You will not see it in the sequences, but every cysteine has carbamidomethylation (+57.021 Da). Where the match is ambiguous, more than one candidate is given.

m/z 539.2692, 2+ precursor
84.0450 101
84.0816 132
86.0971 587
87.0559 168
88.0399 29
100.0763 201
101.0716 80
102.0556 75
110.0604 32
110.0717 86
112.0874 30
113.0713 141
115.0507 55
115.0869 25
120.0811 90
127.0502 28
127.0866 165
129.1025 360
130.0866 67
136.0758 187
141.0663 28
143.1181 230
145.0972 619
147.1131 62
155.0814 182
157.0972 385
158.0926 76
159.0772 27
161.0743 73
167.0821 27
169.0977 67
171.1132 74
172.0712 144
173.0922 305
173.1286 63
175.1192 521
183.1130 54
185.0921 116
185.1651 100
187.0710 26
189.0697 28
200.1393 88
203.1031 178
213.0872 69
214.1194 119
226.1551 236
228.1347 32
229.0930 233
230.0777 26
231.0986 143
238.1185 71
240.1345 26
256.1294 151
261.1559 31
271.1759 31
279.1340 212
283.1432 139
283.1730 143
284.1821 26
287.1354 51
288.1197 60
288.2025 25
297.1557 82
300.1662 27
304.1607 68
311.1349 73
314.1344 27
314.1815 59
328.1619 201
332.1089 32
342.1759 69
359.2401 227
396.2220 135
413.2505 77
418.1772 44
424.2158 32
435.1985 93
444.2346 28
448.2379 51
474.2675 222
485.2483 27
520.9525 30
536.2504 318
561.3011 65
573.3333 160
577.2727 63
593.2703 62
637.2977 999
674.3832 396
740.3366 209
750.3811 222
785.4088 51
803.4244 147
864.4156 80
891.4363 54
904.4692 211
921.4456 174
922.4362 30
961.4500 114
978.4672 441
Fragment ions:
84.0450,imm. E-H2O
86.0971,imm. L/I
87.0559,imm. N
102.0556,imm. E
112.0874,imm. R-NH3
129.1025,a2+
157.0972,b2+
158.0926,y1-NH3+
175.1192,y1+
214.1194,b3+
229.0930,int. GGN
287.1354,y2-NH3+
300.1662,a4+
304.1607,y2+
311.1349,b4-NH3+
328.1619,b4+
342.1759,int. GGNI
418.1772,y3-NH3+
424.2158,b5-NH3+
435.1985,y3+
536.2504,y4+
637.2977,y5+
750.3811,y6+
921.4456,y8+
961.4500,y9-NH3+
978.4672,y9+
Ranked matches:
* VGGNITTMER - 0.99
Modified residues: none
Monoisotopic mass: 1076.5284 Da
Precursor error: -4.3 ppm
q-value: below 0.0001
Protein: Protoporphyrinogen oxidase (LOC100810190, A0A0R4J461)
Observed mass: 1076.524 Da
Probably co-isolated: ATTETVDALR (2+), giving b2+ 173.0922, y2+ 288.2025, y3+ 359.2401, y4+ 474.2675, y5+ 573.3333, y6+ 674.3832, y7+ 803.4244, y8+ 904.4692

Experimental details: Taxonomy: Glycine max. Sample conditions: material: leaf; setting: growth chamber, vermiculite; time: 28 days after planting. For digestion, trypsin was used. Instrument of acquisition: Q Exactive HF.